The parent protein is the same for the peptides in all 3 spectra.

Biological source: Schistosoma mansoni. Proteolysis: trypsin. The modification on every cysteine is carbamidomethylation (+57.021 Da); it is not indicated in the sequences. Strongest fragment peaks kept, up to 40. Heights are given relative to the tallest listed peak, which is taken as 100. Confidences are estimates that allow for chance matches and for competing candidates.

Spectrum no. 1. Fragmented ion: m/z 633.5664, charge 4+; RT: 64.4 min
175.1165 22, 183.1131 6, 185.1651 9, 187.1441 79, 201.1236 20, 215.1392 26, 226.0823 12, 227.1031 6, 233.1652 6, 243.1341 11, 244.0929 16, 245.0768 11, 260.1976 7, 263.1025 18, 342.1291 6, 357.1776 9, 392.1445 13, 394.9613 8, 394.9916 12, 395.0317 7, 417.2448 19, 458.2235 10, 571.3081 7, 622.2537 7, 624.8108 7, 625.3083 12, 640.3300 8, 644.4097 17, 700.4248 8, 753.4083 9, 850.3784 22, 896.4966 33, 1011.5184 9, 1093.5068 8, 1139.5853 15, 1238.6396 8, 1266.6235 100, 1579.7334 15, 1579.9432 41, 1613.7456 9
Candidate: TLENISLFDEMVQDHDRDILK 99%
Annotation: 260.1976 y2+, 187.1441 y3++, 644.4097 y5+, 896.4966 y7+, 1011.5184 y8+, 1139.5853 y9+, 1238.6396 y10+, 1613.7456 y13+, 625.3083 y15+++, 215.1392 b2+, 458.2235 b4+, 571.3081 b5+, 640.3300 b6-H2O+, 753.4083 b7-H2O+, 357.1776 internal-LEN, 392.1445 internal-FDE

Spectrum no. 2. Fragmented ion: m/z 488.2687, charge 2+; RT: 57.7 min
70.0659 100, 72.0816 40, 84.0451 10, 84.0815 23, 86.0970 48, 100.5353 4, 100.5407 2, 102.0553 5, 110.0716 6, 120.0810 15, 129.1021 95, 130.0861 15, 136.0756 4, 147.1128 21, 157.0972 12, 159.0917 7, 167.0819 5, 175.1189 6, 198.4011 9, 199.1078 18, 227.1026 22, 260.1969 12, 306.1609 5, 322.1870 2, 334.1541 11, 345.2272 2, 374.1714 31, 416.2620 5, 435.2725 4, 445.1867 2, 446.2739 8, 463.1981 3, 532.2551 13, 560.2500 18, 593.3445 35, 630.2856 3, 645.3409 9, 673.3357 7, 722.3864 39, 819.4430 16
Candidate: GVPEFWLK 99%
Annotation: 147.1128 y1+, 260.1969 y2+, 446.2739 y3+, 593.3445 y4+, 722.3864 y5+, 819.4430 y6+, 157.0972 b2+, 130.0861 y1-NH3+, 129.1021 a2+, 199.1078 internal-PE-CO, 227.1026 internal-PE, 306.1609 internal-FW-CO, 334.1541 internal-FW, 374.1714 internal-PEF, 445.1867 internal-EFW-H2O, 463.1981 internal-EFW, 560.2500 internal-PEFW, 673.3357 internal-PEFWL, 70.0659 immonium P, 72.0816 immonium V, 84.0451 immonium E-H2O, 84.0815 immonium K-NH3, 86.0970 immonium L/I, 102.0553 immonium E, 120.0810 immonium F, 159.0917 immonium W

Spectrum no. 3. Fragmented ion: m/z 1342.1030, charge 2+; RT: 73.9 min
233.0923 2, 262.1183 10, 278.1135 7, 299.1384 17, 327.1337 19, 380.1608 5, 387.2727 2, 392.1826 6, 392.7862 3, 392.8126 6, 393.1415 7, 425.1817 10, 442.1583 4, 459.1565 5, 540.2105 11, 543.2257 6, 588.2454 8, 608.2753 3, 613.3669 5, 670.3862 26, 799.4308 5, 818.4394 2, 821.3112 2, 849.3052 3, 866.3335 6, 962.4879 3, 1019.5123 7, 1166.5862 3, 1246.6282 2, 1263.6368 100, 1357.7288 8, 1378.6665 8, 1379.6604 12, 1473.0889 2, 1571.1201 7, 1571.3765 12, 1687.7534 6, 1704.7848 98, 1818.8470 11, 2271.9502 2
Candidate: YYFNYDIPNDDPFGYEGPEIVR 99%
Annotation: 387.2727 y3+, 613.3669 y5+, 670.3862 y6+, 799.4308 y7+, 962.4879 y8+, 1019.5123 y9+, 1166.5862 y10+, 1263.6368 y11+, 1378.6665 y12+, 1704.7848 y15+, 327.1337 b2+, 588.2454 b4+, 866.3335 b6+, 1687.7534 y15-NH3+, 849.3052 b6-NH3+, 299.1384 a2+, 262.1183 internal-FN, 278.1135 internal-NY, 392.1826 internal-YDI, 393.1415 internal-NYD, 425.1817 internal-YFN, 442.1583 internal-PNDD, 540.2105 internal-FNYD, 1379.6604 y12+ isotope

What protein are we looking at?
Nucleosome assembly protein (A0A5K4F8R8).

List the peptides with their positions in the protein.
GVPEFWLK (140-147), TLENISLFDEMVQDHDRDILK (148-168), YYFNYDIPNDDPFGYEGPEIVR (206-227).

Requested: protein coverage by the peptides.
They cover 51 of 386 residues (13%).